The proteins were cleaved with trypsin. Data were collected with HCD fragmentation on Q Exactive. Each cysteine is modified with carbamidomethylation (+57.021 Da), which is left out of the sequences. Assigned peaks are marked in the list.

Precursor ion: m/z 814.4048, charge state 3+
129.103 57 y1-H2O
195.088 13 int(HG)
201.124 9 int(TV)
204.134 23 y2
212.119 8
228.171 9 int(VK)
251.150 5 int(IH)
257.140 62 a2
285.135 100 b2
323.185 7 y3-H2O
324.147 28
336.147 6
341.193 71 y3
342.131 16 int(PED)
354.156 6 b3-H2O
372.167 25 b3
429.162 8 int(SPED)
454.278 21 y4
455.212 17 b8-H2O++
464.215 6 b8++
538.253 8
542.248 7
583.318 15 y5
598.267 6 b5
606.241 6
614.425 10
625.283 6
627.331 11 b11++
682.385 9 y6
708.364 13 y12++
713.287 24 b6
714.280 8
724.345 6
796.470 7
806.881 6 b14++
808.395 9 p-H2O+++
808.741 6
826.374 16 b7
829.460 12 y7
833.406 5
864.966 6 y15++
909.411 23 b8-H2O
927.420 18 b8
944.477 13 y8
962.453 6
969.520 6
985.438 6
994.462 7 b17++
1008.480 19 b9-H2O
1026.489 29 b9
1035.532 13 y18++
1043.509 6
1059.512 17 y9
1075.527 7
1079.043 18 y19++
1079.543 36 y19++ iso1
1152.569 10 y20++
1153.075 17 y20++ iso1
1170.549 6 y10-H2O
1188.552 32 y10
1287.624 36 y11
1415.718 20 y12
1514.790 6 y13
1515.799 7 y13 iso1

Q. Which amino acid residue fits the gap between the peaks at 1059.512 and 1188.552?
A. A gap of 129.040 fits glutamine (Q) with deamidation, residue mass 129.043.

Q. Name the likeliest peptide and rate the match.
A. HFSPEDLTVKVQ[+0.9840]DDFVEIHGK (prob. 99%)

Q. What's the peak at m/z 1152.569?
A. Assignment for m/z 1152.569: y20++, i.e. the last 20 residues (FSPEDLTVKVQDDFVEIHGK), charge 2+.

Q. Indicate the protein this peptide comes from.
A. Alpha-crystallin A chain (CRYAA, P02489), residues 79 to 99.

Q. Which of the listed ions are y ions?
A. y2, y3, y4, y5, y6, y7, y8, y9, y10, y11, y12, y13, y15, y18, y19 and y20.